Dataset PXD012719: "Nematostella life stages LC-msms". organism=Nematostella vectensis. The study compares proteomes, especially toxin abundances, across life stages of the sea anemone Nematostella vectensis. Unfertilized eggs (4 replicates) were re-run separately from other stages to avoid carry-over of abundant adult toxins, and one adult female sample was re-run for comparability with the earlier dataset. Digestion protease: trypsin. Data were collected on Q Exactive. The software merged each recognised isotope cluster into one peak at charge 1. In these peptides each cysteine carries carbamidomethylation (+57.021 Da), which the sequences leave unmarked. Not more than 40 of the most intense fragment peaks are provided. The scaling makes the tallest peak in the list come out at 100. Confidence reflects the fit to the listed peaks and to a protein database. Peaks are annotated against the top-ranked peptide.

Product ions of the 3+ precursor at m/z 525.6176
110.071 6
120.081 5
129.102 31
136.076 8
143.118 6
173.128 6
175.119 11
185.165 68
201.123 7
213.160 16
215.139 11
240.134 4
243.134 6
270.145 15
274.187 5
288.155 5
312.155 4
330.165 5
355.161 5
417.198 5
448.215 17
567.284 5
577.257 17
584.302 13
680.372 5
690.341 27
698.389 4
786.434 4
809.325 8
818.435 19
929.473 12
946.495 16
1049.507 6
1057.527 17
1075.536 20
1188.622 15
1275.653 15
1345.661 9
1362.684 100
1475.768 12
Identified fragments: y1 (175.119) | y4 (448.215) | y5 (577.257) | y6 (690.341) | y7 (818.435) | y8 (946.495) | y9 (1075.536) | y10 (1188.622) | y11 (1275.653) | y12 (1362.684) | y13 (1475.768) | b2 (213.160) | y8-NH3 (929.473) | y9-H2O (1057.527) | y12-NH3 (1345.661) | a2 (185.165) | internal IS-CO (173.128) | internal IS (201.123) | internal IE-CO (215.139) | internal IE (243.134) | internal ISS-H2O (270.145) | internal ISS (288.155) | internal SIE-H2O (312.155) | internal SIE (330.165) | internal SSIE (417.198)
Candidate sequences:
1. VISSIEQKLEGSER (confident, 99%)
PTMs: none
Cleavages seen: 11 of 13
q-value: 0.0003
Source protein: 14-3-3 domain-containing protein (NEMVEDRAFT_v1g184113, A7S0E0)
Organism: Nematostella vectensis
Observed mass: 1573.831 Da
Residues the ladder does not order: G11-E13